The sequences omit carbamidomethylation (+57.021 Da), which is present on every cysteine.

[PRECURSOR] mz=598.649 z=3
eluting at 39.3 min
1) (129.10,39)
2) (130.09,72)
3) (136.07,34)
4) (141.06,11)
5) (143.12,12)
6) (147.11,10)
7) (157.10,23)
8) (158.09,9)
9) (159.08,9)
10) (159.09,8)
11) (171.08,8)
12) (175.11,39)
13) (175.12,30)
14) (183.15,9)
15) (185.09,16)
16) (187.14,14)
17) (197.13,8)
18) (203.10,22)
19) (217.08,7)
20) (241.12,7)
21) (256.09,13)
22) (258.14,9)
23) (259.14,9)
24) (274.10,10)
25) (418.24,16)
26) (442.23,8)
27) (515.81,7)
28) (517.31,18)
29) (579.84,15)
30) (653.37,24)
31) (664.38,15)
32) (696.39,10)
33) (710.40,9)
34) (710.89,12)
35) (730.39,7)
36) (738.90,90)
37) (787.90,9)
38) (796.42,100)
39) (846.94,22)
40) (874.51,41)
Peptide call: TTDGNFQRPIFVAATR 99%
Modifications: none; Elemental formula: C79H124N24O24; Monoisotopic mass: 1792.9220 Da; From protein: Uncharacterized protein (PTTT1_LOCUS39813, A0A8J9SF47); Order not fixed by the main ion series: P9-I10, A13-T15
Interpreted peaks: 158.09 (y_1-NH3), 175.11 (a_2), 175.12 (y_1), 185.09 (b_2-H2O), 203.10 (b_2), 217.08 (internal TD), 259.14 (y_2-NH3), 418.24 (y_4), 515.81 (y_9++), 517.31 (y_5), 579.84 (y_10++), 653.37 (y_11++), 664.38 (y_6), 710.40 (y_12++), 710.89 (y_12++ 13C), 730.39 (y_13-NH3++), 738.90 (y_13++), 787.90 (y_14-NH3++), 796.42 (y_14++), 846.94 (y_15++), 874.51 (y_8)

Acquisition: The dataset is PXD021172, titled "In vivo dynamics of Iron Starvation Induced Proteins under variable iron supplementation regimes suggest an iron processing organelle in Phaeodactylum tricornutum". The analysed material came from Phaeodactylum tricornutum. Protein cleavage by trypsin. Note that the instrument was Q Exactive Plus.